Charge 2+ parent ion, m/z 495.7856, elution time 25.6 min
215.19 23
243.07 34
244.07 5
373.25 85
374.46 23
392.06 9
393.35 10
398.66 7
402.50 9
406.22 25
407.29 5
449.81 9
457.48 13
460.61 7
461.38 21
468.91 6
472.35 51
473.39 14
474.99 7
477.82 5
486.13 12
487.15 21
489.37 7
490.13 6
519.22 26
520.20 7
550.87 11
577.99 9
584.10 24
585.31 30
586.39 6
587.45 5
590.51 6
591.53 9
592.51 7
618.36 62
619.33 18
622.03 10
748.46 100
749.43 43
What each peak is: 373.25 y3 +PTR | 472.35 y4 +V | 585.31 y5 +L | 748.46 y6 +Y | 243.07 b2 +LE | 406.22 b3 +Y | 519.22 b4 +L | 618.36 b5 +V | 215.19 a2 | 407.29 b3 M+1 | 473.39 y4 M+1 | 520.20 b4 M+1 | 586.39 y5 M+1 | 619.33 b5 M+1 | 749.43 y6 M+1
Match: LEYLVPTR
Estimated confidence: very strong, 99%
Modified residues: none
Precursor mass error: +2.1 ppm
Intensity explained: 67%
Bonds covered: 4 of 7
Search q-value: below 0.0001

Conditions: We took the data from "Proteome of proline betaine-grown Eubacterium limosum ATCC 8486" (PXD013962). Sample species: Eubacterium limosum. Experimental condition: strain: ATCC 8486; material: cells; medium: defined medium with 50 mM proline betaine; treatment: growth substrate proline betaine. Enzyme: trypsin. Acquired on Orbitrap Fusion. Fragment m/z values are accurate only to about 0.5.